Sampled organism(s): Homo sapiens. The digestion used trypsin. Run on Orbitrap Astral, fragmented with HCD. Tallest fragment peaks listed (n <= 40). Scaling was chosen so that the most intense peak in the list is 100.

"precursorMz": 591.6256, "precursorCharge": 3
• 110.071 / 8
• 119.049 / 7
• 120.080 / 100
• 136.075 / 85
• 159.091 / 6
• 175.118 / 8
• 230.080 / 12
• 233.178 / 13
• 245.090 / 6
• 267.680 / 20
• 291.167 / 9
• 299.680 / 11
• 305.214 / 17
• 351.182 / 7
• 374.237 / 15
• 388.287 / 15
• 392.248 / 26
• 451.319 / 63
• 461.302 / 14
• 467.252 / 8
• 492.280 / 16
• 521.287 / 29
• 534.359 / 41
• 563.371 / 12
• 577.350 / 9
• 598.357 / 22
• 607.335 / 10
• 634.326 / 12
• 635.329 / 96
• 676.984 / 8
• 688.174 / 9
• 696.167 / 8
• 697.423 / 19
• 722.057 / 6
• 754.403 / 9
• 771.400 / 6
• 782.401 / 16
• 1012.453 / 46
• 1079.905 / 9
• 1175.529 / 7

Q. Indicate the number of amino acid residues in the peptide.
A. Residues: 9.

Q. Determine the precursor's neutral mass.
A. 1771.855 Da, the result of (m/z minus 1.00728) times 3.

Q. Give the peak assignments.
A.
immonium F	120.080
immonium Y	136.075
y2-CH4SO²⁺	267.680
y2-NH3²⁺	291.167
y2²⁺	299.680
cleaved tag	305.214
b1	392.248
y1	451.319
b2	521.287
y2-CH4SO	534.359
y2	598.357
a3	607.335
b3	635.329
y3-CH4SO	697.423
a4	754.403
b4	782.401
b6	1012.453
b7	1175.529

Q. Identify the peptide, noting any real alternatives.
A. (+304.21)-SENFDDYM(+15.99)K(+304.21)
P(correct): 99%
Next best: nothing close

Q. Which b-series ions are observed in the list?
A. b1, b2, b3, b4, b6 and b7.

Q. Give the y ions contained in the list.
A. y1 and y2.

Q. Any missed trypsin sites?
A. No site was missed.

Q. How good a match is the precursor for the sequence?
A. The theoretical m/z is 591.6267, which gives an error of -1.9 ppm.